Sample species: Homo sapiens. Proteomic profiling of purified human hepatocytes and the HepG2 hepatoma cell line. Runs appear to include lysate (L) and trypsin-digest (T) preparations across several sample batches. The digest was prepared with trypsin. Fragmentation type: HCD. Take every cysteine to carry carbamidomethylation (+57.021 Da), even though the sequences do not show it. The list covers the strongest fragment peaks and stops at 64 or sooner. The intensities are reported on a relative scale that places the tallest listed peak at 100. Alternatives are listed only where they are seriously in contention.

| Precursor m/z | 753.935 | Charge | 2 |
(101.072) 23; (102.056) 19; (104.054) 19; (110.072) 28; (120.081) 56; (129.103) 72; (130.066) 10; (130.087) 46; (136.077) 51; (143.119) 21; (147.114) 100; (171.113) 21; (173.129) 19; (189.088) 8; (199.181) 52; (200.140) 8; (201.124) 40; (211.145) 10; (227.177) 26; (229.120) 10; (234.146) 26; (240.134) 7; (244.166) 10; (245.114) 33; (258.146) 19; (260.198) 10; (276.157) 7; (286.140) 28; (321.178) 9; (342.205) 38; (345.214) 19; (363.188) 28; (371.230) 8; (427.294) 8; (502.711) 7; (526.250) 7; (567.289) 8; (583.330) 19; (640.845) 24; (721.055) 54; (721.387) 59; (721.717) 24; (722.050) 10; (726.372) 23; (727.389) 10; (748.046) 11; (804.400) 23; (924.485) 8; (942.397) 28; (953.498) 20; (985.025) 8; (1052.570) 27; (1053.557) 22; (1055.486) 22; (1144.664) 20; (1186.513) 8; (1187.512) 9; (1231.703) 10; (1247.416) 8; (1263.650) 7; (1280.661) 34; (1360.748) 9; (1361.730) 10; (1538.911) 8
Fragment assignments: 147.114 y1+ +K | 276.157 y2+ +E | 363.188 y3+ +S | 526.250 y4+ +Y | 726.372 y6+ +SL | 953.498 y8+ +AR | 1052.570 y9+ +V | 583.330 y10++ +I | 1280.661 y11+ +D | 640.845 y11++ | 227.177 b2+ +LL | 342.205 b3+ +D | 1144.664 b10+ | 1231.703 b11+ +S | 1360.748 b12+ +E | 129.103 y1-H2O+ | 130.087 y1-NH3+ | 258.146 y2-H2O+ | 1263.650 y11-NH3+ | 199.181 a2+ | 102.056 immonium E | 136.077 immonium Y
Peptide candidates:
1. LLDIVARSLYSEK 99%
Modified residues: none
Monoisotopic mass: 1505.8453 Da
Intensity explained: 46%
Bond coverage: 9 of 12